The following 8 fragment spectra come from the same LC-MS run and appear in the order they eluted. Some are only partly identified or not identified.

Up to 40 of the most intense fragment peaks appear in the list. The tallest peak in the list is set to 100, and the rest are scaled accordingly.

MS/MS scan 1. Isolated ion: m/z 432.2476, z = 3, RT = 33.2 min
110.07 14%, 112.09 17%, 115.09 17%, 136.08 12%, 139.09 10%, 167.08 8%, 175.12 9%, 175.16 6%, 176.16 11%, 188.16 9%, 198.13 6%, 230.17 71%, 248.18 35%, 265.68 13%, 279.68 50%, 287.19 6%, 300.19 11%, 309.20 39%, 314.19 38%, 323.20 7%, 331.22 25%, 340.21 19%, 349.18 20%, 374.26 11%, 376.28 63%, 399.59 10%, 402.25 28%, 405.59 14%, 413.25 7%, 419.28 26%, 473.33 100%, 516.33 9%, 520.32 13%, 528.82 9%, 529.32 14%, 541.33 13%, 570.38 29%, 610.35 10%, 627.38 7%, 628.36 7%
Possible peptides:
1) [TMT6plex]-TARS[Phospho]PPK[TMT6plex] 99%
Calculated mass: 1293.7212 Da
Protein match: Zinc finger protein 40 (HIVEP1, P15822)
Precursor neutral mass: 1293.721 Da
Annotated peaks:
110.07 14% [unassigned], 112.09 17% [imm R-NH3], 115.09 17% [unassigned], 136.08 12% [unassigned], 139.09 10% [unassigned], 167.08 8% [unassigned], 175.12 9% [unassigned], 175.16 6% [unassigned], 176.16 11% [unassigned], 188.16 9% [unassigned], 198.13 6% [unassigned], 230.17 71% [cleaved tag], 248.18 35% [unassigned], 265.68 13% [unassigned], 279.68 50% [b3^2], 287.19 6% [unassigned], 300.19 11% [unassigned], 309.20 39% [unassigned], 314.19 38% [b4-H3PO4^2], 323.20 7% [unassigned], 331.22 25% [b1], 340.21 19% [unassigned], 349.18 20% [unassigned], 374.26 11% [a2], 376.28 63% [y1], 399.59 10% [parent-H3PO4^3], 402.25 28% [b2], 405.59 14% [unassigned], 413.25 7% [unassigned], 419.28 26% [unassigned], 473.33 100% [y2], 516.33 9% [unassigned], 520.32 13% [unassigned], 528.82 9% [unassigned], 529.32 14% [unassigned], 541.33 13% [b3-NH3], 570.38 29% [y3], 610.35 10% [unassigned], 627.38 7% [b4-H3PO4], 628.36 7% [unassigned]

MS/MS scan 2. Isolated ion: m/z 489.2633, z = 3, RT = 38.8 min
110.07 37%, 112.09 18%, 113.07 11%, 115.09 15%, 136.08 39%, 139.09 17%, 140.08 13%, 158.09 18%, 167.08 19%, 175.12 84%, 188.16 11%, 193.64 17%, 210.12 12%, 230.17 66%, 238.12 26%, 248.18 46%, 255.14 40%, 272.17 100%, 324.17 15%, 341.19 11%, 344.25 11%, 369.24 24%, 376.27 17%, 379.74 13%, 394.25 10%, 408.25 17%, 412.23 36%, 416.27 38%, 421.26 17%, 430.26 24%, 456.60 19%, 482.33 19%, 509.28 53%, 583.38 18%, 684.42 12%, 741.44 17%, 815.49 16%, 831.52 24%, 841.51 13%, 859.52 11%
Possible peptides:
1) [TMT6plex]-RLTTGTPAS[Phospho]PR 99%
Calculated mass: 1464.7653 Da
Protein match: GAS2-like protein 1 (GAS2L1, Q99501)
Precursor neutral mass: 1464.768 Da
Annotated peaks:
110.07 37% [unassigned], 112.09 18% [imm R-NH3], 113.07 11% [unassigned], 115.09 15% [unassigned], 136.08 39% [unassigned], 139.09 17% [unassigned], 140.08 13% [unassigned], 158.09 18% [y1-NH3], 167.08 19% [unassigned], 175.12 84% [y1], 188.16 11% [unassigned], 193.64 17% [b1^2], 210.12 12% [unassigned], 230.17 66% [cleaved tag], 238.12 26% [unassigned], 248.18 46% [unassigned], 255.14 40% [y2-NH3], 272.17 100% [y2], 324.17 15% [unassigned], 341.19 11% [y3-H3PO4], 344.25 11% [unassigned], 369.24 24% [unassigned], 376.27 17% [unassigned], 379.74 13% [b5^2], 394.25 10% [unassigned], 408.25 17% [unassigned], 412.23 36% [y4-H3PO4], 416.27 38% [unassigned], 421.26 17% [b6-H2O^2], 430.26 24% [b6^2], 456.60 19% [parent-H3PO4^3], 482.33 19% [b2-NH3], 509.28 53% [y5-H3PO4], 583.38 18% [b3-NH3], 684.42 12% [b4-NH3], 741.44 17% [b5-NH3], 815.49 16% [unassigned], 831.52 24% [a6], 841.51 13% [b6-H2O], 859.52 11% [b6]

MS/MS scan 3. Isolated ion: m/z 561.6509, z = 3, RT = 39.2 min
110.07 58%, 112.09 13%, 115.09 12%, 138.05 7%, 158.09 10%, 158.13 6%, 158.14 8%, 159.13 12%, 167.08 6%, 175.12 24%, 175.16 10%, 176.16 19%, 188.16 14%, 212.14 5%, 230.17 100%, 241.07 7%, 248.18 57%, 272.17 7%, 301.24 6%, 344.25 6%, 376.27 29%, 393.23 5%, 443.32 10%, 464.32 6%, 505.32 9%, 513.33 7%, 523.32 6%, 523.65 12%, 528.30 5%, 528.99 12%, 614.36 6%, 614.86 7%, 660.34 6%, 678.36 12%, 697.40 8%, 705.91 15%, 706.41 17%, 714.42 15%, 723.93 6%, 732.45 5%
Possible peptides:
1) [TMT6plex]-VRT[Phospho]RENLEK[TMT6plex] 90%
Calculated mass: 1681.9282 Da
Protein match: Caveolae-associated protein 1 (CAVIN1, Q6NZI2)
Precursor neutral mass: 1681.931 Da
Annotated peaks:
110.07 58% [unassigned], 112.09 13% [imm R-NH3], 115.09 12% [unassigned], 138.05 7% [unassigned], 158.09 10% [unassigned], 158.13 6% [unassigned], 158.14 8% [unassigned], 159.13 12% [unassigned], 167.08 6% [unassigned], 175.12 24% [unassigned], 175.16 10% [unassigned], 176.16 19% [unassigned], 188.16 14% [unassigned], 212.14 5% [unassigned], 230.17 100% [cleaved tag], 241.07 7% [unassigned], 248.18 57% [unassigned], 272.17 7% [unassigned], 301.24 6% [a1], 344.25 6% [unassigned], 376.27 29% [y1], 393.23 5% [unassigned], 443.32 10% [unassigned], 464.32 6% [unassigned], 505.32 9% [y2], 513.33 7% [unassigned], 523.32 6% [unassigned], 523.65 12% [unassigned], 528.30 5% [unassigned], 528.99 12% [parent-H3PO4^3], 614.36 6% [unassigned], 614.86 7% [unassigned], 660.34 6% [unassigned], 678.36 12% [unassigned], 697.40 8% [unassigned], 705.91 15% [unassigned], 706.41 17% [unassigned], 714.42 15% [unassigned], 723.93 6% [unassigned], 732.45 5% [y4]

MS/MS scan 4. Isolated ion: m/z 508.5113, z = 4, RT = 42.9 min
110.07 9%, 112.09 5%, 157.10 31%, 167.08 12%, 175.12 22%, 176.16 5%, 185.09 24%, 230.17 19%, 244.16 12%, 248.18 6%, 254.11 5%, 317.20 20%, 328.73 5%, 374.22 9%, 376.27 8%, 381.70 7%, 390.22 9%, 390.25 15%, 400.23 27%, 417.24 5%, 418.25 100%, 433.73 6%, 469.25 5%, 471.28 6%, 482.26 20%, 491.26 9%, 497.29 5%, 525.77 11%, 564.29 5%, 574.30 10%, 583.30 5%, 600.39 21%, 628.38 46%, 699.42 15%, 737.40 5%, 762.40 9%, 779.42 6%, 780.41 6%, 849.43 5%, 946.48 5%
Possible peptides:
1) [TMT6plex]-STPLASPSPSPGRS[Phospho]PQR 95%
Calculated mass: 2030.0149 Da
Protein match: Protein ELYS (AHCTF1, Q8WYP5)
Precursor neutral mass: 2030.016 Da
Annotated peaks:
110.07 9% [unassigned], 112.09 5% [imm R-NH3], 157.10 31% [internal SP-CO], 167.08 12% [internal SP-H2O], 175.12 22% [y1], 176.16 5% [unassigned], 185.09 24% [internal SP], 230.17 19% [cleaved tag], 244.16 12% [unassigned], 248.18 6% [unassigned], 254.11 5% [unassigned], 317.20 20% [b1], 328.73 5% [unassigned], 374.22 9% [unassigned], 376.27 8% [unassigned], 381.70 7% [unassigned], 390.22 9% [y7-H3PO4^2], 390.25 15% [a2], 400.23 27% [y3], 417.24 5% [unassigned], 418.25 100% [b2], 433.73 6% [y8-H3PO4^2], 469.25 5% [y4-H3PO4], 471.28 6% [unassigned], 482.26 20% [y9-H3PO4^2], 491.26 9% [unassigned], 497.29 5% [b3-H2O], 525.77 11% [y10-H3PO4^2], 564.29 5% [unassigned], 574.30 10% [y11-H3PO4^2], 583.30 5% [unassigned], 600.39 21% [a4], 628.38 46% [b4], 699.42 15% [b5], 737.40 5% [unassigned], 762.40 9% [unassigned], 779.42 6% [y7-H3PO4], 780.41 6% [unassigned], 849.43 5% [unassigned], 946.48 5% [unassigned]

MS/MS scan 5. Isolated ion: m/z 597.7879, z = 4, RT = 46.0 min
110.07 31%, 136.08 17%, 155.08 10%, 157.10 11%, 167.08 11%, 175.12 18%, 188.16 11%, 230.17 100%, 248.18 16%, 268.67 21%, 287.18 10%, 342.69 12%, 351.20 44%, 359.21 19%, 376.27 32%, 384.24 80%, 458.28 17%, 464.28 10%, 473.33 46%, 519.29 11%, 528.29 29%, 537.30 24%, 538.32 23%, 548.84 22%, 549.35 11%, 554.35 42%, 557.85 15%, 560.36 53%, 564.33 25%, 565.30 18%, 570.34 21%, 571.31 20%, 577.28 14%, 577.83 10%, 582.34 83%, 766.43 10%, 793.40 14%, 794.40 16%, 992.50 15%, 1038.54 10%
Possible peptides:
1) [TMT6plex]-PGPTPSGTNVGS[Phospho]SGRS[Phospho]PSK[TMT6plex] 40%
2) [TMT6plex]-PGPTPSGTNVGSS[Phospho]GRS[Phospho]PSK[TMT6plex] 35%
3) [TMT6plex]-PGPTPSGTNVGS[Phospho]S[Phospho]GRSPSK[TMT6plex] 5%
Too few site-determining ions to place the modification firmly.
Precursor neutral mass: 2387.122 Da
Annotated peaks (best match):
110.07 31% [unassigned], 136.08 17% [unassigned], 155.08 10% [unassigned], 157.10 11% [unassigned], 167.08 11% [unassigned], 175.12 18% [unassigned], 188.16 11% [unassigned], 230.17 100% [cleaved tag], 248.18 16% [unassigned], 268.67 21% [unassigned], 287.18 10% [unassigned], 342.69 12% [unassigned], 351.20 44% [unassigned], 359.21 19% [unassigned], 376.27 32% [y1], 384.24 80% [b2], 458.28 17% [unassigned], 464.28 10% [unassigned], 473.33 46% [unassigned], 519.29 11% [unassigned], 528.29 29% [unassigned], 537.30 24% [unassigned], 538.32 23% [unassigned], 548.84 22% [unassigned], 549.35 11% [unassigned], 554.35 42% [a4], 557.85 15% [unassigned], 560.36 53% [y3], 564.33 25% [b4-H2O], 565.30 18% [unassigned], 570.34 21% [unassigned], 571.31 20% [unassigned], 577.28 14% [y9-H3PO4^2], 577.83 10% [unassigned], 582.34 83% [b4], 766.43 10% [b6], 793.40 14% [unassigned], 794.40 16% [unassigned], 992.50 15% [unassigned], 1038.54 10% [b9]

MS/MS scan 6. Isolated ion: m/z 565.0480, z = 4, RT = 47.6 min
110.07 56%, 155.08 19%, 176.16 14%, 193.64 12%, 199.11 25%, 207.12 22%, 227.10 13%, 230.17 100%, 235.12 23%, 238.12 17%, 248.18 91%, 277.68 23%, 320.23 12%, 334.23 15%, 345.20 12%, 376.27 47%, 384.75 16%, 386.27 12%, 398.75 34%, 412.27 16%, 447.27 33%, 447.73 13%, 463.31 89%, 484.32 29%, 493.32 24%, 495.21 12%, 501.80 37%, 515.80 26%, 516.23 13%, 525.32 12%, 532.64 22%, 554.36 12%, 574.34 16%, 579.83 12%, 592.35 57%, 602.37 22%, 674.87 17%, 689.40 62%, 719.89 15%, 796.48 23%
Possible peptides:
1) [TMT6plex]-RVS[Phospho]LEPHQGPGTPESK[TMT6plex] 99%
Calculated mass: 2256.1669 Da
Protein match: Nuclear mitotic apparatus protein 1 (NUMA1, Q14980)
Precursor neutral mass: 2256.163 Da
Annotated peaks:
110.07 56% [imm H], 155.08 19% [internal GP], 176.16 14% [unassigned], 193.64 12% [b1^2], 199.11 25% [internal TP], 207.12 22% [internal PH-CO], 227.10 13% [internal EP], 230.17 100% [cleaved tag], 235.12 23% [internal PH], 238.12 17% [unassigned], 248.18 91% [unassigned], 277.68 23% [b3-H3PO4^2], 320.23 12% [unassigned], 334.23 15% [b4-H3PO4^2], 345.20 12% [y4^2], 376.27 47% [y1], 384.75 16% [unassigned], 386.27 12% [b1], 398.75 34% [b5-H3PO4^2], 412.27 16% [unassigned], 447.27 33% [b6-H3PO4^2], 447.73 13% [b5^2], 463.31 89% [y2], 484.32 29% [unassigned], 493.32 24% [unassigned], 495.21 12% [unassigned], 501.80 37% [unassigned], 515.80 26% [b7-H3PO4^2], 516.23 13% [unassigned], 525.32 12% [unassigned], 532.64 22% [unassigned], 554.36 12% [b3-H3PO4], 574.34 16% [y3-H2O], 579.83 12% [b8-H3PO4^2], 592.35 57% [y3], 602.37 22% [unassigned], 674.87 17% [unassigned], 689.40 62% [y4], 719.89 15% [unassigned], 796.48 23% [b5-H3PO4]

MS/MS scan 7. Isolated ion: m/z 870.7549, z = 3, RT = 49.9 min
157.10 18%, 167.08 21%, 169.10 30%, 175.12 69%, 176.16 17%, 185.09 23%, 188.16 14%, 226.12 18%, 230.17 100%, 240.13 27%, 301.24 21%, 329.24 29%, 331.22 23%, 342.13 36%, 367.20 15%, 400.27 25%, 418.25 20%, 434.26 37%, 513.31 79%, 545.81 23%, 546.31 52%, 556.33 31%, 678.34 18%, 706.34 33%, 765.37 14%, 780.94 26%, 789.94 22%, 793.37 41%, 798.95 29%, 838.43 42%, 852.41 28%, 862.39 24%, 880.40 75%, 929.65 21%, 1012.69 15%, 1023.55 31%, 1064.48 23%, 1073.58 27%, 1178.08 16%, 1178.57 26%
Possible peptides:
1) [TMT6plex]-TSQC[Carbamidomethyl]SSPSLSASPGS[Phospho]PTRPQIR 90%
Calculated mass: 2609.2472 Da
Protein match: Zinc finger E-box-binding homeobox 1 (ZEB1, P37275)
Precursor neutral mass: 2609.243 Da
Annotated peaks:
157.10 18% [internal SP-CO], 167.08 21% [internal SP-H2O], 169.10 30% [unassigned], 175.12 69% [y1], 176.16 17% [unassigned], 185.09 23% [internal SP], 188.16 14% [unassigned], 226.12 18% [internal PQ], 230.17 100% [cleaved tag], 240.13 27% [unassigned], 301.24 21% [unassigned], 329.24 29% [unassigned], 331.22 23% [b1], 342.13 36% [unassigned], 367.20 15% [unassigned], 400.27 25% [unassigned], 418.25 20% [b2], 434.26 37% [y7^2], 513.31 79% [y4], 545.81 23% [y10-H3PO4^2], 546.31 52% [b3], 556.33 31% [unassigned], 678.34 18% [a4], 706.34 33% [b4], 765.37 14% [y14-NH3^2], 780.94 26% [unassigned], 789.94 22% [unassigned], 793.37 41% [b5], 798.95 29% [unassigned], 838.43 42% [unassigned], 852.41 28% [a6], 862.39 24% [b6-H2O], 880.40 75% [b6], 929.65 21% [unassigned], 1012.69 15% [unassigned], 1023.55 31% [unassigned], 1064.48 23% [b8], 1073.58 27% [unassigned], 1178.08 16% [unassigned], 1178.57 26% [unassigned]

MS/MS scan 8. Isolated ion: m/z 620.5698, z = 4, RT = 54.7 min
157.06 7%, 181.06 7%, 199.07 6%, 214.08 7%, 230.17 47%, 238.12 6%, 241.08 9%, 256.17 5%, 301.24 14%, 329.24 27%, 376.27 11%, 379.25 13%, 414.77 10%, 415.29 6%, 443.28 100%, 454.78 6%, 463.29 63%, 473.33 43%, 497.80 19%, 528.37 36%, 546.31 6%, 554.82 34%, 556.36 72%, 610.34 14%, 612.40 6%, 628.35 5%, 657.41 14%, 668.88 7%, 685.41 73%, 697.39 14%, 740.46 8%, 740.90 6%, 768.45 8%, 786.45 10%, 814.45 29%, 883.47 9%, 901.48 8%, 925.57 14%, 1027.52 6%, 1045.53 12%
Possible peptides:
1) [TMT6plex]-VNLEESSGVENS[Phospho]PAGARPK[TMT6plex] 99%
Calculated mass: 2478.2521 Da
Protein match: Sec1 family domain-containing protein 1 (SCFD1, Q8WVM8)
Precursor neutral mass: 2478.250 Da
Annotated peaks:
157.06 7% [unassigned], 181.06 7% [unassigned], 199.07 6% [unassigned], 214.08 7% [unassigned], 230.17 47% [cleaved tag], 238.12 6% [unassigned], 241.08 9% [unassigned], 256.17 5% [unassigned], 301.24 14% [a1], 329.24 27% [b1], 376.27 11% [y1], 379.25 13% [y5^2], 414.77 10% [y6^2], 415.29 6% [a2], 443.28 100% [b2], 454.78 6% [y7-NH3^2], 463.29 63% [y7^2], 473.33 43% [y2], 497.80 19% [y8-H3PO4^2], 528.37 36% [a3], 546.31 6% [unassigned], 554.82 34% [y9-H3PO4^2], 556.36 72% [b3], 610.34 14% [unassigned], 612.40 6% [y3-NH3], 628.35 5% [unassigned], 657.41 14% [a4], 668.88 7% [y11-H3PO4^2], 685.41 73% [b4], 697.39 14% [y12-H3PO4^2], 740.46 8% [y5-NH3], 740.90 6% [y13-H3PO4^2], 768.45 8% [unassigned], 786.45 10% [a5], 814.45 29% [b5], 883.47 9% [b6-H2O], 901.48 8% [b6], 925.57 14% [y7], 1027.52 6% [b8-H2O], 1045.53 12% [b8]

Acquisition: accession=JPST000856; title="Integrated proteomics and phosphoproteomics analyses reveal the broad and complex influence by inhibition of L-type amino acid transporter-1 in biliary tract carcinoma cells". Sample: Homo sapiens. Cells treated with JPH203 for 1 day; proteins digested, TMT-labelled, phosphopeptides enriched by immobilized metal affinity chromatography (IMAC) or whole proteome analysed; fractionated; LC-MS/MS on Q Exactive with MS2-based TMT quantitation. Experimental condition: strain: KKU-100; material: biliary tract cancer cells; extract: IMAC phosphopeptide enrichment. The enzyme used for digestion was trypsin. Acquisition was done on Q Exactive.